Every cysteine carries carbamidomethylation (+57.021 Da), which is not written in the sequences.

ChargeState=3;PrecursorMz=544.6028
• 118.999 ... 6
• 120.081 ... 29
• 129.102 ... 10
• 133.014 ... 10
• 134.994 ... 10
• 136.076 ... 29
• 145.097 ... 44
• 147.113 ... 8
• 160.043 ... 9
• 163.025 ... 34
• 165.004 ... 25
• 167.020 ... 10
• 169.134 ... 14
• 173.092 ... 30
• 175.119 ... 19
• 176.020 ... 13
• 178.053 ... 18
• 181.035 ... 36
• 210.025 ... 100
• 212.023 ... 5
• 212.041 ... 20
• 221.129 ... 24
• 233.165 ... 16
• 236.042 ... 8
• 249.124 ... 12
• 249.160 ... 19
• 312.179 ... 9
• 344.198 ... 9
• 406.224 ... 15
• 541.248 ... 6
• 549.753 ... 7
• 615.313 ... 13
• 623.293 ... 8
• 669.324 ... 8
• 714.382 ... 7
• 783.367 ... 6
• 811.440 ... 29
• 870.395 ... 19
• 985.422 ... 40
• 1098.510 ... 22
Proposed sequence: TALTFIDSNGNWHR
ID confidence: secure
Other possibilities: none found
Modifications: none; Calculated monoisotopic mass: 1630.7852 Da; Mass error: +0.8 ppm; Cleavages seen: 9 of 13; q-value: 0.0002; Measured neutral mass: 1630.787 Da; Order not fixed by the main ion series: T1-A2, L3-T4, G10-W12
Annotated peaks:
immonium F 120.081
a2 145.097
b2 173.092
y1 175.119
y2 312.179
y9-NH3²⁺ 541.248
y9²⁺ 549.753
y10²⁺ 623.293
y5 669.324
y6 783.367
y7 870.395
y8 985.422
y9 1098.510

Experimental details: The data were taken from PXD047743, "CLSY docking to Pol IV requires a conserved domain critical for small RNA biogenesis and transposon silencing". Species: Arabidopsis thaliana. Recorded for this sample: material: flowers, immunoprecipitated. Digest: trypsin. The peptides were measured on Q Exactive.